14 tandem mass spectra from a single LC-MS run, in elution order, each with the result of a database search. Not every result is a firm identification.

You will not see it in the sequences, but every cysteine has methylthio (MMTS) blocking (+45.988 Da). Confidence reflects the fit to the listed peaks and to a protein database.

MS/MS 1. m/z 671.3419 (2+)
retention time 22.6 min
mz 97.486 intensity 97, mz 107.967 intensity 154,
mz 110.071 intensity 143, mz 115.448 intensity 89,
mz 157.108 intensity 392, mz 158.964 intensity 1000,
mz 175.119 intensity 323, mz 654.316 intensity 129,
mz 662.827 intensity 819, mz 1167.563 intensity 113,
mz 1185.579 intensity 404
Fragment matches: {"175.119": "y1 +R", "1185.579": "y10", "1167.563": "b10", "157.108": "y1-H2O", "662.827": "parent-NH3^2", "110.071": "imm(H)"}
Sequence: RHSYAQSSHIR (prob. 0.60)

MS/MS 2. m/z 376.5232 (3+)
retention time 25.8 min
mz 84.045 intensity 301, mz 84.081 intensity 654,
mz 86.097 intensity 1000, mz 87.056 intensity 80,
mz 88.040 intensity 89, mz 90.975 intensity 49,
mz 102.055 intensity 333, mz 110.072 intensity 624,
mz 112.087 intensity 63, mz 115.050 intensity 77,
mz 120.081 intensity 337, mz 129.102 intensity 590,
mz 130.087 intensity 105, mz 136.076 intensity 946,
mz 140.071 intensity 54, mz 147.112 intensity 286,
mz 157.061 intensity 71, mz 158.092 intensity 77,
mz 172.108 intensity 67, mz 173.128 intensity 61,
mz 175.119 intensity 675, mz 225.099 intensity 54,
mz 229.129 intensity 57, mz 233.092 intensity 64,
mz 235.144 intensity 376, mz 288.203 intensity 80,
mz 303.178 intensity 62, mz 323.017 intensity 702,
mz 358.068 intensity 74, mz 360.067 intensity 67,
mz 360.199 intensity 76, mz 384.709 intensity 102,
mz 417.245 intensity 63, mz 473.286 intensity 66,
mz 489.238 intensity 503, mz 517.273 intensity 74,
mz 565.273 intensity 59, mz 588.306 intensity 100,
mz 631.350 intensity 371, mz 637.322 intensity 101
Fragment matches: {"175.119": "y1 +R", "360.199": "y3 +NA", "473.286": "y4 +L", "631.350": "y6 +SA", "384.709": "y7^2 +H", "158.092": "y1-NH3", "229.129": "y2-NH3", "86.097": "imm(L/I)", "87.056": "imm(N)", "110.072": "imm(H)", "112.087": "imm(R-NH3)"}
Sequence: SNSAHSALNAR (prob. 0.98)

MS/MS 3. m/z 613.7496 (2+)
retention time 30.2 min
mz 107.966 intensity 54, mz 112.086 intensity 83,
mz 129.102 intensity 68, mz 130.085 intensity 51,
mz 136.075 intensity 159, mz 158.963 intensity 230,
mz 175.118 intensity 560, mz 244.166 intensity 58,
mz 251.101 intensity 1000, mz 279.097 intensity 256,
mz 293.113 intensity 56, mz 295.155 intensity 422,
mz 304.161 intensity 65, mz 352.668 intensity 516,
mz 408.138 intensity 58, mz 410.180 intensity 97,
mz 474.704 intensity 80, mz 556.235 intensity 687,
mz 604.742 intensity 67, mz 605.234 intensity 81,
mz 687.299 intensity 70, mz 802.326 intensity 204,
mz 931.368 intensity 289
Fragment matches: {"175.118": "y1 +R", "304.161": "y2 +E", "295.155": "y4^2 +ER", "352.668": "y5^2 +D", "410.180": "y6^2 +D", "474.704": "y7^2 +E", "556.235": "y8^2 +Y", "279.097": "b2 +DY", "408.138": "b3 +E", "687.299": "y5-NH3", "802.326": "y6-NH3", "931.368": "y7-NH3", "251.101": "a2", "604.742": "parent-H2O^2", "605.234": "parent-NH3^2", "293.113": "int YE", "112.086": "imm(R-NH3)", "136.075": "imm(Y)"}
Sequence: DYEDDERER (prob. 0.99)

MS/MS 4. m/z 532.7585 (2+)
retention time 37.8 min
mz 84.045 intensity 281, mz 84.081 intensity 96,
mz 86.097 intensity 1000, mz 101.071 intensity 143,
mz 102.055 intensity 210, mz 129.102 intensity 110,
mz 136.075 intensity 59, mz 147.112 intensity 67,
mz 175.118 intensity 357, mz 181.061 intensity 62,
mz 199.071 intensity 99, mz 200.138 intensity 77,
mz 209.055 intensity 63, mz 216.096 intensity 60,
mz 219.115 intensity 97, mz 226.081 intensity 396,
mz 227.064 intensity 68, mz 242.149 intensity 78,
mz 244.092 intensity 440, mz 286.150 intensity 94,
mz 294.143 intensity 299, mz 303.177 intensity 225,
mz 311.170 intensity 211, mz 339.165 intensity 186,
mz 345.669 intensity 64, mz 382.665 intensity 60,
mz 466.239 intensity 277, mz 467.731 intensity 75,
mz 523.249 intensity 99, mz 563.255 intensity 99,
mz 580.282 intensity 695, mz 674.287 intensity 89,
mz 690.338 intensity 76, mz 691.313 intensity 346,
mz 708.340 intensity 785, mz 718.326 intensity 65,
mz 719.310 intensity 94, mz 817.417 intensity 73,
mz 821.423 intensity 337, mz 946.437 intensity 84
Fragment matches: {"175.118": "y1 +R", "303.177": "y2 +Q", "466.239": "y3 +Y", "580.282": "y4 +N", "708.340": "y5 +Q", "821.423": "y6 +I", "244.092": "b2 +EN", "286.150": "y2-NH3", "563.255": "y4-NH3", "691.313": "y5-NH3", "226.081": "b2-H2O", "227.064": "b2-NH3", "339.165": "b3-H2O", "102.055": "a1", "216.096": "a2", "242.149": "int IQ", "84.045": "imm(E-H2O)", "86.097": "imm(L/I)", "101.071": "imm(Q)", "136.075": "imm(Y)"}
Sequence: ENIQNYQR (prob. 0.99)

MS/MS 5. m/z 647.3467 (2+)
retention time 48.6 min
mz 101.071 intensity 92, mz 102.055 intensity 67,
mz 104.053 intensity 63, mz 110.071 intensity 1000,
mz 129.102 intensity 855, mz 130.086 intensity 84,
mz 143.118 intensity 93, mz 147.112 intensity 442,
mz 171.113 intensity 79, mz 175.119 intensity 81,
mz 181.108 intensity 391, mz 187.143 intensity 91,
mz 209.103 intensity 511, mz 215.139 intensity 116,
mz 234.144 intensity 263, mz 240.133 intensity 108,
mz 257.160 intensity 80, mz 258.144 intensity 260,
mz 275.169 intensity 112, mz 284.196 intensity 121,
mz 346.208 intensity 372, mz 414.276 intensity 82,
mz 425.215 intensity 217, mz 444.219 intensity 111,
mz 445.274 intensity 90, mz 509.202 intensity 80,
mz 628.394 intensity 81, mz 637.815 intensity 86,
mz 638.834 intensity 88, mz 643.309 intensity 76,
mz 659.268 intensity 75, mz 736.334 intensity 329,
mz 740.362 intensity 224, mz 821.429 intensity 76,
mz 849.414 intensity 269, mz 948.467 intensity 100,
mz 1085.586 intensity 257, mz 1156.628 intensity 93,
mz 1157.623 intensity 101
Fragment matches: {"147.112": "y1 +K", "275.169": "y2 +Q", "346.208": "y3 +A", "445.274": "y4 +V", "1085.586": "y10", "1156.628": "y11 +A", "209.103": "b2 +HA", "509.202": "b5 +DAN", "736.334": "b7 +VQ", "849.414": "b8 +L", "425.215": "b8^2", "129.102": "y1-H2O", "130.086": "y1-NH3", "257.160": "y2-H2O", "258.144": "y2-NH3", "181.108": "a2", "638.834": "parent-NH3^2", "143.118": "int VA-CO", "171.113": "int VA", "284.196": "int LVA", "101.071": "imm(Q)", "110.071": "imm(H)", "1157.623": "y11 iso1"}
Sequence: HADANVQLVAQK (prob. 0.99)

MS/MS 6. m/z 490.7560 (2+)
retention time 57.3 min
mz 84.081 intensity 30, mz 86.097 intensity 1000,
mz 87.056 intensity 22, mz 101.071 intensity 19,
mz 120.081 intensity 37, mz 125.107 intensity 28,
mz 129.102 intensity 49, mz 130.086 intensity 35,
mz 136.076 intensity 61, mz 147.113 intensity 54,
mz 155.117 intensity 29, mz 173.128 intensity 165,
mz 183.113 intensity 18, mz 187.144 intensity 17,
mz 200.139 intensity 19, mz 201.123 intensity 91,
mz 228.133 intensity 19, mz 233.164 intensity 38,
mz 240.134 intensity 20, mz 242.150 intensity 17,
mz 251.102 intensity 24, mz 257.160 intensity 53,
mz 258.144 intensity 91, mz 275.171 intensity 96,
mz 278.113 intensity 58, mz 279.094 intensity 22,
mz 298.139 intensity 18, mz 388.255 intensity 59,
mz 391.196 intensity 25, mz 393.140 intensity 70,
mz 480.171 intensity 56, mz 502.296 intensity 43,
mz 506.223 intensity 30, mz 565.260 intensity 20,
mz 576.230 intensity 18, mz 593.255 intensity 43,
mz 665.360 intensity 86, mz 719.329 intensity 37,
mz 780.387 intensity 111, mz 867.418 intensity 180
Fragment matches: {"147.113": "y1 +K", "275.171": "y2 +Q", "388.255": "y3 +L", "593.255": "b5", "129.102": "y1-H2O", "130.086": "y1-NH3", "257.160": "y2-H2O", "258.144": "y2-NH3", "298.139": "b3-NH3", "576.230": "b5-NH3", "87.056": "a1", "565.260": "a5", "173.128": "int SI-CO", "183.113": "int SI-H2O", "201.123": "int SI", "242.150": "int LQ", "84.081": "imm(K-NH3)", "86.097": "imm(L/I)", "101.071": "imm(Q)", "136.076": "imm(Y)"}
Sequence: NSIDYLQK (prob. 0.50); or NSIDYQLK (prob. 0.15)
The peaks leave doubt about the order of one residue pair.

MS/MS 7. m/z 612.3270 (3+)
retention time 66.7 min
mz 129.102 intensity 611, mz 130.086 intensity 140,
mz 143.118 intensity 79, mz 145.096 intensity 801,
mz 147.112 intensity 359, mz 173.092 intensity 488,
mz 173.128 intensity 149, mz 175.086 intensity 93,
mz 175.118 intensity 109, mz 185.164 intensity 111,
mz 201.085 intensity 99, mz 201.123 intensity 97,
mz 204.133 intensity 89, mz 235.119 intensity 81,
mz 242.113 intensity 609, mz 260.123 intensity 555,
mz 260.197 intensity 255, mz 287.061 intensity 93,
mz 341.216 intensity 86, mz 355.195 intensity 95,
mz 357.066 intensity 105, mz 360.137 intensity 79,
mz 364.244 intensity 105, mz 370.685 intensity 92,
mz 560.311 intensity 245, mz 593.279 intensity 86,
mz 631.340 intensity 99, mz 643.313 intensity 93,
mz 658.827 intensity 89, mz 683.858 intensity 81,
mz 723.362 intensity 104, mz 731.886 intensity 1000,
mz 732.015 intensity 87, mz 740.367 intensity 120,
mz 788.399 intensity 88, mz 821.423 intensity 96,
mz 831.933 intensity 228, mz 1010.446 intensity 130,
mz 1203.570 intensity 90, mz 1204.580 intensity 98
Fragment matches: {"147.112": "y1 +K", "260.197": "y2 +L", "731.886": "y12^2", "831.933": "y14^2 +SI", "173.092": "b2 +TA", "260.123": "b3 +S", "788.399": "b14^2", "129.102": "y1-H2O", "130.086": "y1-NH3", "723.362": "y12-NH3^2", "242.113": "b3-H2O", "355.195": "b4-H2O", "145.096": "a2", "173.128": "int SI-CO", "201.123": "int SI", "235.119": "int PH"}
Sequence: TASIPHERPEEQSILK (prob. 0.90)

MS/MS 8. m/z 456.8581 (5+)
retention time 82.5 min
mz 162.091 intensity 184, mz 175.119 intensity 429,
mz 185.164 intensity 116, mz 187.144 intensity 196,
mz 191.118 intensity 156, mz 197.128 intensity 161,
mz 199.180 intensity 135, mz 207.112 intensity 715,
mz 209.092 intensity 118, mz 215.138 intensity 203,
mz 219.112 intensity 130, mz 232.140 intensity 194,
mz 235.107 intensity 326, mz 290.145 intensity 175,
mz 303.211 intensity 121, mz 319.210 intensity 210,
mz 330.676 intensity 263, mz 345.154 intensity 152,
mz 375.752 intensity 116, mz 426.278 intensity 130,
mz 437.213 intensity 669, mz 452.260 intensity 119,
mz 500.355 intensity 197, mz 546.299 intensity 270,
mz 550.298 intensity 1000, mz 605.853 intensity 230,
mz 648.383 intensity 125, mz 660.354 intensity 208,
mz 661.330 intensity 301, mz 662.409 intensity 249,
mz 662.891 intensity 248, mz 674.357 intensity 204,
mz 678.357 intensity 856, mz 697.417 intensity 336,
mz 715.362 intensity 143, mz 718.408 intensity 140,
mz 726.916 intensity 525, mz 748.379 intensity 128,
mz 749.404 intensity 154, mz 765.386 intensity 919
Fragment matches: {"303.211": "y2 +RK", "546.299": "y4 +QD", "674.357": "y5 +Q", "605.853": "y10^2", "726.916": "y12^2 +EL", "715.362": "b6", "718.408": "y12-NH3^2"}
Sequence: LNKEETIELARPVLQQDRK (prob. 0.90)

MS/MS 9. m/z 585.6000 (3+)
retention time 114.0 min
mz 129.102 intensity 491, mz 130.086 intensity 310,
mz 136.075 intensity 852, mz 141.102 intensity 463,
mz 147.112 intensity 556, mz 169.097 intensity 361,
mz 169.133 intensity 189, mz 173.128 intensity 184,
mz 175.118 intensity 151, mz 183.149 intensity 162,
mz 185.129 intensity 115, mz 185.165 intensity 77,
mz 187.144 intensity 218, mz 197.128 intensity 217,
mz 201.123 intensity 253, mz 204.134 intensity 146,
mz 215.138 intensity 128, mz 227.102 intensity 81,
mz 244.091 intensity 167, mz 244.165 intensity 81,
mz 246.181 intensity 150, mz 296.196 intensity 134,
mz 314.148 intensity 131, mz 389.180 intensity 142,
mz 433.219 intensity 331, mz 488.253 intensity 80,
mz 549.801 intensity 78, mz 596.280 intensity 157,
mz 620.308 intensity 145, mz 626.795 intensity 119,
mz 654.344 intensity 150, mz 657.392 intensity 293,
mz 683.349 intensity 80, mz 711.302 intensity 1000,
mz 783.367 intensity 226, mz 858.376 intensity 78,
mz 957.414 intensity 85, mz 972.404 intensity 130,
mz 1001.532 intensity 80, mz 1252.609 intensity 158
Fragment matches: {"147.112": "y1 +K", "246.181": "y2 +V", "620.308": "y5 +DQM", "783.367": "y6 +Y", "433.219": "b3 +RFE", "596.280": "b4 +Y", "711.302": "b5 +D", "858.376": "b6 +F", "972.404": "b7 +N", "129.102": "y1-H2O", "130.086": "y1-NH3", "488.253": "y4-NH3", "244.091": "int DQ", "136.075": "imm(Y)"}
Sequence: RFEYDFNYDQMVK (prob. 0.99)

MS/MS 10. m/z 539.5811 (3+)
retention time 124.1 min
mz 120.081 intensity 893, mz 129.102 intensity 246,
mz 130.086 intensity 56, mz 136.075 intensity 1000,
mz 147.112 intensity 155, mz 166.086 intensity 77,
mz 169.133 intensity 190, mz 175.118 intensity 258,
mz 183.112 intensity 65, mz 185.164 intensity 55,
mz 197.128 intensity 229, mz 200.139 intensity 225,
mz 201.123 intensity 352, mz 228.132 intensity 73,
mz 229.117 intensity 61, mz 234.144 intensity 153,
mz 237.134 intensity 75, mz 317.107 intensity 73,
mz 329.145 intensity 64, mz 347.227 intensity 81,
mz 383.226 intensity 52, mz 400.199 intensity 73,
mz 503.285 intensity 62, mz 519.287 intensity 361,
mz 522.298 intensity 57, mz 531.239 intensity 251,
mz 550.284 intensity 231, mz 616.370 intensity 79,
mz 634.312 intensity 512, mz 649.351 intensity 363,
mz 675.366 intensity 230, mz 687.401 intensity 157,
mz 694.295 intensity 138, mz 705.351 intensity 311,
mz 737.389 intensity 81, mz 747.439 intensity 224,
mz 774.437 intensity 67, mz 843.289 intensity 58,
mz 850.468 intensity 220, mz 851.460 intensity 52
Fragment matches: {"147.112": "y1 +K", "234.144": "y2 +S", "347.227": "y3 +L", "675.366": "y6 +DNV", "774.437": "y7 +V", "237.134": "b2 +HV", "400.199": "b3 +Y", "531.239": "b4 +M", "694.295": "b5 +Y", "843.289": "b6 +C", "129.102": "y1-H2O", "130.086": "y1-NH3", "329.145": "int VDN", "136.075": "imm(Y)"}
Sequence: HVYMYCVDNVLSK (prob. 0.99)

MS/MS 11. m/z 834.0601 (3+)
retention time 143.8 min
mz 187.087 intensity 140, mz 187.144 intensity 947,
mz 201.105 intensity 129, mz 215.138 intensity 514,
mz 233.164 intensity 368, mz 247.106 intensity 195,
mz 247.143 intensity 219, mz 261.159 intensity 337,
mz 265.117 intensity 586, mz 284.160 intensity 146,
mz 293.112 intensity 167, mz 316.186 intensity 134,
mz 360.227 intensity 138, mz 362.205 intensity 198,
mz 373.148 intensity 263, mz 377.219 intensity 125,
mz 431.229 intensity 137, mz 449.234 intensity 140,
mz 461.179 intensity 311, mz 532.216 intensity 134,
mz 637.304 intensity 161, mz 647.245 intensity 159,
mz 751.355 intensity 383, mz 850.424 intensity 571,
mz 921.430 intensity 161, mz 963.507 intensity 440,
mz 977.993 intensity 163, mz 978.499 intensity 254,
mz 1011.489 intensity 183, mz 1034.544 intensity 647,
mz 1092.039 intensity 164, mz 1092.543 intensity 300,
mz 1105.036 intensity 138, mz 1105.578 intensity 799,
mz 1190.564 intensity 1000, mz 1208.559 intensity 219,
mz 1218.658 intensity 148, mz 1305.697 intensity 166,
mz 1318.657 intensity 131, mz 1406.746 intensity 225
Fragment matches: {"921.430": "y8", "1190.564": "y11 +PAT", "1318.657": "y12 +K", "1011.489": "y19^2", "293.112": "b2 +EY", "187.087": "y3-NH3^2", "461.179": "b3-H2O", "532.216": "b4-H2O", "647.245": "b5-H2O", "265.117": "a2", "373.148": "int WAD"}
Sequence: EYWADVVDGFKPATSPAFENEK (prob. 0.60)

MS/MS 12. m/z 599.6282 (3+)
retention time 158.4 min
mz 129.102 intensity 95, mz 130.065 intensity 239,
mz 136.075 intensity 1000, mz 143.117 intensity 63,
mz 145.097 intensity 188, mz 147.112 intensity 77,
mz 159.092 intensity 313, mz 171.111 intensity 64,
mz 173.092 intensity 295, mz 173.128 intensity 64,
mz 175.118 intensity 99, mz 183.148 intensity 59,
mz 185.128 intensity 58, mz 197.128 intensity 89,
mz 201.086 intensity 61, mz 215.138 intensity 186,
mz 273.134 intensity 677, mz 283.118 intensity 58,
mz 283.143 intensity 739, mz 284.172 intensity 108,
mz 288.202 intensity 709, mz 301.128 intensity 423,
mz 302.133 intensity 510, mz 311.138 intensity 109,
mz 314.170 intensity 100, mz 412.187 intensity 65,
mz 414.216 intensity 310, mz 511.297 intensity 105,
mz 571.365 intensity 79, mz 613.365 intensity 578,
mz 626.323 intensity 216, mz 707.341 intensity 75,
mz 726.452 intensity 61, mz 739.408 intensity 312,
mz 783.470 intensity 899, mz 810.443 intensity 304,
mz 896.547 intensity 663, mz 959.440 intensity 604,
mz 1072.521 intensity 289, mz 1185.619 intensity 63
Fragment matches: {"147.112": "y1 +K", "284.172": "y2 +H", "511.297": "y4 +NL", "626.323": "y5 +D", "739.408": "y6 +L", "810.443": "y7 +A", "959.440": "y8 +C", "1072.521": "y9 +L", "311.138": "b2 +FY", "412.187": "b3 +T", "129.102": "y1-H2O", "707.341": "b6-H2O", "283.143": "a2", "302.133": "int TAE", "314.170": "int AEL", "136.075": "imm(Y)"}
Sequence: FYTAELLCALDNLHK (prob. 0.99)

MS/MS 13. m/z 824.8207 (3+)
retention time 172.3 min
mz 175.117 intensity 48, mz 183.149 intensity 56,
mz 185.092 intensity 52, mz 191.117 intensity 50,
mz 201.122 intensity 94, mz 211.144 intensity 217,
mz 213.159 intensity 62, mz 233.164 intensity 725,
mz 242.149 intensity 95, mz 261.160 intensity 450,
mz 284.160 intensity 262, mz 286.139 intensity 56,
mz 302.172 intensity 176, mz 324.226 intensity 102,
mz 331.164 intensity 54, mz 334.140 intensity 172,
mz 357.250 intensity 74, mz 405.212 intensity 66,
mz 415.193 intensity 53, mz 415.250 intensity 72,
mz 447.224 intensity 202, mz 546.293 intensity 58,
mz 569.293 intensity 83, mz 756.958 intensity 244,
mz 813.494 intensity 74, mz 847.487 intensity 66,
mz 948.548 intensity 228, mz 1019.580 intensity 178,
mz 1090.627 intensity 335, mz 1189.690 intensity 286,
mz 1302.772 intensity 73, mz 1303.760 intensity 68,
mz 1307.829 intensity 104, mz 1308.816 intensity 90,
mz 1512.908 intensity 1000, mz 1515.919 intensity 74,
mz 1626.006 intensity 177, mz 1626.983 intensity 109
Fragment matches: {"357.250": "y3 +PIK", "847.487": "y8", "948.548": "y9 +T", "1019.580": "y10 +A", "1090.627": "y11 +A", "1189.690": "y12 +V", "1302.772": "y13 +I", "1512.908": "y15 +PL", "756.958": "y15^2", "1626.006": "y16 +L", "813.494": "y16^2", "261.160": "b2 +LF", "447.224": "b4 +AD", "546.293": "b5 +V", "415.250": "y8-H2O^2", "233.164": "a2", "183.149": "int LP-CO", "201.122": "int VT", "211.144": "int LP", "213.159": "int VL", "242.149": "int VAA", "284.160": "int VTT-H2O", "286.139": "int ADV", "302.172": "int VTT", "324.226": "int LPL", "334.140": "int FAD"}
Sequence: LFADVTTVLPLIVAATFASGKPIK (prob. 0.99)

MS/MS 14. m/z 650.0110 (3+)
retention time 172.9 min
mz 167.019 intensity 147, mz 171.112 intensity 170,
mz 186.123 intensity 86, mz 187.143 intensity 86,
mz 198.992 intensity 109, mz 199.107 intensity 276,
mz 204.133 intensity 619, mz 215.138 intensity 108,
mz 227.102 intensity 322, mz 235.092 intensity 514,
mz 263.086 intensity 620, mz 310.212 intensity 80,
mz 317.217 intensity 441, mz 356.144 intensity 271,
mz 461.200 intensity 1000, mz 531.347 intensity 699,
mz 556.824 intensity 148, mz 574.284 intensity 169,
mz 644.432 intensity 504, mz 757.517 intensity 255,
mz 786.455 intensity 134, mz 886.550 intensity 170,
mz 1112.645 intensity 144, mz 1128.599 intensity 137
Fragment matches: {"204.133": "y2 +GK", "317.217": "y3 +I", "531.347": "y5 +TL", "644.432": "y6 +I", "757.517": "y7 +L", "886.550": "y8 +E", "1112.645": "y10 +PE", "556.824": "y10^2", "263.086": "b2 +IC", "574.284": "b5 +LPT", "186.123": "y2-H2O", "235.092": "a2", "171.112": "int IG", "187.143": "int IT-CO", "199.107": "int PT", "215.138": "int IT", "227.102": "int PE", "356.144": "int PEE", "461.200": "int PTFD"}
Sequence: ICLPTFDPEELITLIGK (prob. 0.99)

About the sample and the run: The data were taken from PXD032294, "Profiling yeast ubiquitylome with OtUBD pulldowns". Organism: Saccharomyces cerevisiae. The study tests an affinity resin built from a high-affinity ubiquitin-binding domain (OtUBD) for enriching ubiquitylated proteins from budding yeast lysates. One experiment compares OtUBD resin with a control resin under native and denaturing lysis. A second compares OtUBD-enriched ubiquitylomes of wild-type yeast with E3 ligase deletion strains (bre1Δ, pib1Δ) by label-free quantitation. Recorded for this sample: material: whole cell lysate, affinity pulldown eluate; medium: YPD; time: mid-exponential phase. Protease for the digest: trypsin. Run on Q Exactive.